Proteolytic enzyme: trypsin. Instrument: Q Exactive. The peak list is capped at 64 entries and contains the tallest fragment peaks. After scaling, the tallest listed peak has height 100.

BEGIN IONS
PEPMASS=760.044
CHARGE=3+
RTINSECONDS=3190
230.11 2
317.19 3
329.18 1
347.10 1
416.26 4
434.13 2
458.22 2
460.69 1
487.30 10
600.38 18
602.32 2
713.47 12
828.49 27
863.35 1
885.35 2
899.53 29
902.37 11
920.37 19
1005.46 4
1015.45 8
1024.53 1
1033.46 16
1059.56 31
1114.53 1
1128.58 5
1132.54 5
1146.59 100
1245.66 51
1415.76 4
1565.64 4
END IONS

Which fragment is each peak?
1146.59,y11
1245.66,y12
1059.56,y10
899.53,y9
828.49,y8
920.37,b9
600.38,y6
1033.46,b10
713.47,y7
902.37,b9-H2O
487.30,y5
1015.45,b10-H2O
1128.58,y11-H2O
1132.54,b11
416.26,y4
1415.76,y14
1005.46,a10
1565.64,b15
317.19,y3
434.13,int(SC(+57.02)AD)
230.11,b2
458.22,b4
347.10,int(C(+57.02)AD)
863.35,b8
329.18,b3

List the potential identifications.
#1 TQVESSC(+57.02)AGIVSC(+57.02)ADILAVAAR, high, 99%